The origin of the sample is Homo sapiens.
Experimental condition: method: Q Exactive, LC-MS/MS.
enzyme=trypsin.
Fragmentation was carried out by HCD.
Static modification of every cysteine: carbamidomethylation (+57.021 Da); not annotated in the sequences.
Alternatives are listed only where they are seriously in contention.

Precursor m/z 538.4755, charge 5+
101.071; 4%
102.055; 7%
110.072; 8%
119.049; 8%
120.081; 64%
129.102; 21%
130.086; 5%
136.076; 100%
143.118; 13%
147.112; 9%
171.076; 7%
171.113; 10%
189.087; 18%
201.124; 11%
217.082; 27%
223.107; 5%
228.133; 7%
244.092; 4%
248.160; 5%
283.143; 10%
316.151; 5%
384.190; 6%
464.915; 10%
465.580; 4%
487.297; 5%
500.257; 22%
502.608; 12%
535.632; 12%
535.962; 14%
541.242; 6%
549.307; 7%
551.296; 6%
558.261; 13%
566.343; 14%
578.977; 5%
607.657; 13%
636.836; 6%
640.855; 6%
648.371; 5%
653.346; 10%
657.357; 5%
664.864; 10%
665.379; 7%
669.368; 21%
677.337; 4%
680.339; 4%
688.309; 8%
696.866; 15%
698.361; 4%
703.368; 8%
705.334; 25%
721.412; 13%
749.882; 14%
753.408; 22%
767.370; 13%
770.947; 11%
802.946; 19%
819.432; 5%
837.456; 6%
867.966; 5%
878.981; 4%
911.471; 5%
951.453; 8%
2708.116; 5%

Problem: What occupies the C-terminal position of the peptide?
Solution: Lysine, symbol K.

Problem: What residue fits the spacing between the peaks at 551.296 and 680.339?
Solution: Gap 129.043: glutamate (E), residue mass 129.043.

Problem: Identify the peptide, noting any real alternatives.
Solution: {"KWDQFYSEVLGRPTTLSETM(ox)RK": "99%"}

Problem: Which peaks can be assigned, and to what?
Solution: 101.07 imm. Q, 102.06 imm. E, 120.08 imm. F, 129.10 y1-H2O, 130.09 y1-NH3, 136.08 imm. Y, 143.12 internal LG-CO, 147.11 y1, 171.11 internal LG, 189.09 internal SE-CO, 201.12 internal LS, 217.08 internal SE, 244.09 internal DQ, 316.15 internal SEV, 384.19 y6^2+, 464.92 y12^3+, 487.30 y4-CH4SO, 502.61 y13^3+, 535.63 y14^3+, 535.96 y14^3+ iso1, 541.24 b4-NH3, 551.30 y4, 558.26 b4, 607.66 y16^3+, 664.86 y12-CH4SO^2+, 677.34 a5, 680.34 y5, 688.31 b5-NH3, 696.87 y12^2+, 703.37 y6-CH4SO, 705.33 b5, 721.41 y13-CH4SO^2+, 753.41 y13^2+, 767.37 y6, 770.95 y14-CH4SO^2+, 802.95 y14^2+

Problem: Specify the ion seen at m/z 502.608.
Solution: m/z 502.608 is identified as y13^3+, representing the last 13 residues (LGRPTTLSETMRK), charge 3+.

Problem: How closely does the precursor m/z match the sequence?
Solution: Computed m/z 538.4748, giving +1.3 ppm error.

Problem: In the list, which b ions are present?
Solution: b4 and b5.

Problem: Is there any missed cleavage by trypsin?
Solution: 2, located after K1 and R21.